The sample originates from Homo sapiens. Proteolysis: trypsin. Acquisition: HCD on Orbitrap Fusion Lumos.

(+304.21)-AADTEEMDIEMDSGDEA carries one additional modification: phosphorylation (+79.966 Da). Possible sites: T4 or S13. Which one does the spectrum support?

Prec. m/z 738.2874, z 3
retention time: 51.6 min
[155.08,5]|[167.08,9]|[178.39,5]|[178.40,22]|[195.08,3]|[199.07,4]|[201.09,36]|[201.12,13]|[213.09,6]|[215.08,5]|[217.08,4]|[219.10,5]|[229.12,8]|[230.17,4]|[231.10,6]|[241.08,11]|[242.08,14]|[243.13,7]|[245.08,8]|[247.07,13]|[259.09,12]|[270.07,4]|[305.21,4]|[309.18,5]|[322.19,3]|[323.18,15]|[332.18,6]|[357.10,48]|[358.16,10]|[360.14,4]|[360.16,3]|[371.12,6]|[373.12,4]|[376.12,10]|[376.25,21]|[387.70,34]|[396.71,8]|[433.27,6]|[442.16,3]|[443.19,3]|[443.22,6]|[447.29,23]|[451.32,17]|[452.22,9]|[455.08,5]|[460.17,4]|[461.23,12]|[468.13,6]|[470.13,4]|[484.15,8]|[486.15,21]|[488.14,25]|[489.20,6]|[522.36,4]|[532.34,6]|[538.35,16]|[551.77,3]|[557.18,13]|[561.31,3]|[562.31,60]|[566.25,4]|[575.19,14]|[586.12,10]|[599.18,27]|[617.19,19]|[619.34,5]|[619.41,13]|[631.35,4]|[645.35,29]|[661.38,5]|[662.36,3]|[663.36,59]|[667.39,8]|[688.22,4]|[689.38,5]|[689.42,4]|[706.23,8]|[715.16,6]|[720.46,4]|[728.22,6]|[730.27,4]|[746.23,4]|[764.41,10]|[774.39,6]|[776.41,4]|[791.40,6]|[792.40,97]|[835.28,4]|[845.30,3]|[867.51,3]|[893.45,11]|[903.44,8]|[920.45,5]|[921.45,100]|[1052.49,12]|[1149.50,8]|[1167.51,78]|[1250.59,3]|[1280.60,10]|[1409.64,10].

Localization to S13 is in line with b(5)+ at 792.40, b(6)+ at 921.45 and b(8)+ at 1167.51; localization to T4 is not. The modification is on S13: (+304.21)-AADTEEMDIEMDS(+79.97)GDEA.

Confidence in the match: confident, 99%
Matched peaks: 219.10 y(2)+ | 376.25 b(1)+ | 447.29 b(2)+ | 562.31 b(3)+ | 663.36 b(4)+ | 792.40 b(5)+ | 921.45 b(6)+ | 1052.49 b(7)+ | 1167.51 b(8)+ | 1280.60 b(9)+ | 1409.64 b(10)+ | 201.09 y(2)-H2O+ | 460.17 y(5)-H3PO4+ | 575.19 y(6)-H3PO4+ | 706.23 y(7)-H3PO4+ | 835.28 y(8)-H3PO4+ | 645.35 b(4)-H2O+ | 774.39 b(5)-H2O+ | 903.44 b(6)-H2O+ | 1149.50 b(8)-H2O+ | 764.41 a(5)+ | 893.45 a(6)+ | 199.07 int(DT-H2O) | 201.12 int(DI-CO) | 213.09 int(TE-H2O) | 217.08 int(DT) | 229.12 int(DI) | 231.10 int(TE) | 241.08 int(EE-H2O) | 243.13 int(IE) | 245.08 int(DE) | 247.07 int(MD) | 259.09 int(EE) | 358.16 int(DIE) | 360.14 int(TEE) | 360.16 int(MDI) | 376.12 int(EMD) | 455.08 int(DS(+79.97)GD) | 489.20 int(EMDI) | 305.21 whole tag